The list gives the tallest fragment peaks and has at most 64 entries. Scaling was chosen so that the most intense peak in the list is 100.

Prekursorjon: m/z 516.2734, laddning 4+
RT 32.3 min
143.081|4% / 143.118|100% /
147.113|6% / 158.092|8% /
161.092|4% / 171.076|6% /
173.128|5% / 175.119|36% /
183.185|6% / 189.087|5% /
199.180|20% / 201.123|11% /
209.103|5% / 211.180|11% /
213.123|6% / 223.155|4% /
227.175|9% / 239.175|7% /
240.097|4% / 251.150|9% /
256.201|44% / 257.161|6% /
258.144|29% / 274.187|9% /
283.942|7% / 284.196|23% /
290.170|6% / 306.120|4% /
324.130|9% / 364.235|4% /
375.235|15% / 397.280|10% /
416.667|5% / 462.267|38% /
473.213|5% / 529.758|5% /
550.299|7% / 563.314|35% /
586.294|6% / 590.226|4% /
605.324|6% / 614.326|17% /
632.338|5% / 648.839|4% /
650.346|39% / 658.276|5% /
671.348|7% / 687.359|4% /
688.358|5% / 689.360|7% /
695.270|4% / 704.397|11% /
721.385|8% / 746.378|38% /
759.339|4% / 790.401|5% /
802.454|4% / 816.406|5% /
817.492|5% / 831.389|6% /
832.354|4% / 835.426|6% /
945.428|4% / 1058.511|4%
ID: (+57.02)-ILILHADHEQNASTSTVR (70%)
Peak labels: y1 (175.119) | y2 (274.187) | y3 (375.235) | y4 (462.267) | y5 (563.314) | y6 (650.346) | y7 (721.385) | y8 (835.426) | b2 (284.196) | b3 (397.280) | b9 2+ (550.299) | b10 2+ (614.326) | b11 2+ (671.348) | y1-NH3 (158.092) | y2-NH3 (257.161) | y6-H2O (632.338) | b10-H2O 2+ (605.324) | a1 (143.118) | a2 (256.201) | int ST-CO (161.092) | int ST-H2O (171.076) | int TV-CO (173.128) | int ST (189.087) | int LI-CO (199.180) | int TV (201.123) | int HA (209.103) | int LH-CO (223.155) | int LI (227.175) | int LH (251.150) | int HAD (324.130) | int ILH (364.235)

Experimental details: In terms of species, the sample is from Escherichia coli. Enzyme: trypsin. Instrument: Q Exactive; fragmentation: HCD.